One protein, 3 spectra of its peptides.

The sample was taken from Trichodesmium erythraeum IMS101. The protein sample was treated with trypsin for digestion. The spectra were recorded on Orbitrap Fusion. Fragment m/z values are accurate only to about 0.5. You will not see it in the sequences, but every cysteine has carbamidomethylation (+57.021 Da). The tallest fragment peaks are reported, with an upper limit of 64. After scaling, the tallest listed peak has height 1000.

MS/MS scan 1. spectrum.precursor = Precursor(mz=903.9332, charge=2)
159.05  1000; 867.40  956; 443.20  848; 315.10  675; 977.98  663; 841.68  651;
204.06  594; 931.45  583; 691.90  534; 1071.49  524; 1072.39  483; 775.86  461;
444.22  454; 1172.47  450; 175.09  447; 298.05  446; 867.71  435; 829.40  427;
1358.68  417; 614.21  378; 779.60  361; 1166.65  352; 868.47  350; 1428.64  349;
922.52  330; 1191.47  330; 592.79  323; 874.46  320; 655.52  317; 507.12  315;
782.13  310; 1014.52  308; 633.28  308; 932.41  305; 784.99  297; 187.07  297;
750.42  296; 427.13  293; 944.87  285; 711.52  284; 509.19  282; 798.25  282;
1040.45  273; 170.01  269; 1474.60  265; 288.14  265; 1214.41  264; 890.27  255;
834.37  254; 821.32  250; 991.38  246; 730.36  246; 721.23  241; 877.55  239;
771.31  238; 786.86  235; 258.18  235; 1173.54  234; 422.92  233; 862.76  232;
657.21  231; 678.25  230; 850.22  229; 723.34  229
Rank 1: WQAGQTGFPLVDANM[Oxidation]R
Assignment confidence: 99%
Lower-ranked matches: none close
Fragment assignments: 175.09 y1, 298.05 b2-NH3, 315.10 b2, 443.20 b4, 507.12 y4, 711.52 y13++ or b7-H2O, 721.23 y6, 834.37 y7, 931.45 y8, 932.41 y8 isotope, 1474.60 y14-H2O

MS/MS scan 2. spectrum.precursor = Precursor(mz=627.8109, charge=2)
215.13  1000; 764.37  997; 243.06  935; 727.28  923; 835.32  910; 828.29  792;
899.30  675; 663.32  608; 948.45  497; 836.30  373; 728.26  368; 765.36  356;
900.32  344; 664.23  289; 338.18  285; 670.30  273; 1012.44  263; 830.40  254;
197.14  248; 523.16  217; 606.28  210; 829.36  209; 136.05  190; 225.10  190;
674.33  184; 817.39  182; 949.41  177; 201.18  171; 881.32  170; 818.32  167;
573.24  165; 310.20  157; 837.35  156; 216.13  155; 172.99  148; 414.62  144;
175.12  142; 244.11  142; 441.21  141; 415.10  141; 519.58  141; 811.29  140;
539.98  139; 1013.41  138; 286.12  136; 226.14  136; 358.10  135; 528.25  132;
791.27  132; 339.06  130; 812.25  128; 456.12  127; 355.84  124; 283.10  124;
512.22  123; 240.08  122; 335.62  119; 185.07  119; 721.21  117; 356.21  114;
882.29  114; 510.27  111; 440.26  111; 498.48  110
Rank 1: ELLATGFM[Oxidation]SNR
Assignment confidence: 99%
Lower-ranked matches: none close
Fragment assignments: 175.12 y1, 215.13 a2, 225.10 b2-H2O, 243.06 b2, 335.62 y5++, 338.18 b3-H2O, 356.21 b3, 358.10 y3-H2O, 414.62 y7++, 510.27 b5-H2O, 523.16 y4, 528.25 b5, 670.30 y5, 727.28 y6, 728.26 y6 isotope, 811.29 y7-NH3, 828.29 y7, 829.36 y7 isotope, 881.32 y8-H2O, 899.30 y8, 900.32 y8 isotope, 948.45 b9-H2O, 949.41 b9-H2O isotope, 1012.44 y9, 1013.41 y9 isotope

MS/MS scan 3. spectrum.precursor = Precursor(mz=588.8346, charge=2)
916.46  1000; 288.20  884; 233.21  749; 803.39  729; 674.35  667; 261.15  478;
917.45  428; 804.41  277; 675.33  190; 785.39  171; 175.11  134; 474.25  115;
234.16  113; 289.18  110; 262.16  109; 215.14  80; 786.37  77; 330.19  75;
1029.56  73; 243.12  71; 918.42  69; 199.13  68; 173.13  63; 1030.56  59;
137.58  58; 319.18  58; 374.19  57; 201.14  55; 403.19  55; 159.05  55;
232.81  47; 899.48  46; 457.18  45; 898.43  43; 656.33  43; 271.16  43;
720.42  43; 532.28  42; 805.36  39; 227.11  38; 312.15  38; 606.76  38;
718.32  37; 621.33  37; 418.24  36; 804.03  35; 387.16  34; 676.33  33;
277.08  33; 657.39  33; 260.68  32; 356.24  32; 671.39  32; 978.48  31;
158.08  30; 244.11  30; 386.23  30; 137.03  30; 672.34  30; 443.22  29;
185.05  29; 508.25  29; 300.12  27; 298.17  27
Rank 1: FLLESIADLR
Assignment confidence: 99%
Lower-ranked matches: none close
Fragment assignments: 158.08 y1-NH3, 175.11 y1, 233.21 a2, 243.12 b2-H2O, 261.15 b2, 271.16 y2-NH3, 288.20 y2, 356.24 b3-H2O, 374.19 b3, 386.23 y3-NH3, 403.19 y3, 457.18 y4-NH3, 474.25 y4, 656.33 y6-H2O, 674.35 y6, 675.33 y6 isotope, 785.39 y7-H2O, 803.39 y7, 898.43 y8-H2O, 899.48 y8-NH3, 916.46 y8, 917.45 y8 isotope, 1029.56 y9, 1030.56 y9 isotope

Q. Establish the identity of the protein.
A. Cryptochrome DASH (Tery_4538, Q10W56).

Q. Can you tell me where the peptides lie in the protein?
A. FLLESIADLR (60-69), WQAGQTGFPLVDANMR (328-343), ELLATGFMSNR (344-354).

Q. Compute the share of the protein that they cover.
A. 37 of 498 residues covered (7%).